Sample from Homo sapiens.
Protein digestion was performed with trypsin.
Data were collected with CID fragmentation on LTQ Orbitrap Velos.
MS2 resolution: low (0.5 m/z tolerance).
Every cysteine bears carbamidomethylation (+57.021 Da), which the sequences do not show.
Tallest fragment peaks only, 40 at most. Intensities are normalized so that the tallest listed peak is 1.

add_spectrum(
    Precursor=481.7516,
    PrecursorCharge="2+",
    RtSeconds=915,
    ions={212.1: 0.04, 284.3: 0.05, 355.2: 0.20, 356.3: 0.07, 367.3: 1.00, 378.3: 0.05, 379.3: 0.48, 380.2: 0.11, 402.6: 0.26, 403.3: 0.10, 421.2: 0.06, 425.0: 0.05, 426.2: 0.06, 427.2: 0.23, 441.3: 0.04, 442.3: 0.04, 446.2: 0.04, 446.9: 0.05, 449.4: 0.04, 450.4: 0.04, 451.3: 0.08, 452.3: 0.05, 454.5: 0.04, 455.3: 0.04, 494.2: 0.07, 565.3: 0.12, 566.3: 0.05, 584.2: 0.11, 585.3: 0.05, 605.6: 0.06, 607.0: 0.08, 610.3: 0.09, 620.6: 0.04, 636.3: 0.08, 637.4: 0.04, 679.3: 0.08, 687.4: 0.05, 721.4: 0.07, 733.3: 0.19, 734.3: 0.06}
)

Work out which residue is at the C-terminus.
Arginine [R].

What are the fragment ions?
m/z 367.3: y7++
m/z 379.3: y3+
m/z 402.6: y8++
m/z 733.3: y7+
m/z 565.3: y5+
m/z 584.2: b7+
m/z 636.3: y6+
m/z 451.3: b6-H2O+
m/z 494.2: y4+
m/z 734.3: y7+ iso1
m/z 585.3: b7+ iso1
m/z 446.2: y9++
m/z 212.1: b3-H2O+
m/z 637.4: y6+ iso1

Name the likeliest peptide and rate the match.
1. ASAPAADPPR[Label:13C(6)15N(4)] - firm

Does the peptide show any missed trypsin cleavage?
No, none.

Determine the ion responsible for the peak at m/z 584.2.
The peak at m/z 584.2 belongs to b7+, i.e. the first 7 residues (ASAPAAD), charge 1+.

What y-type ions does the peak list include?
y3, y4, y5, y6, y7, y8 and y9.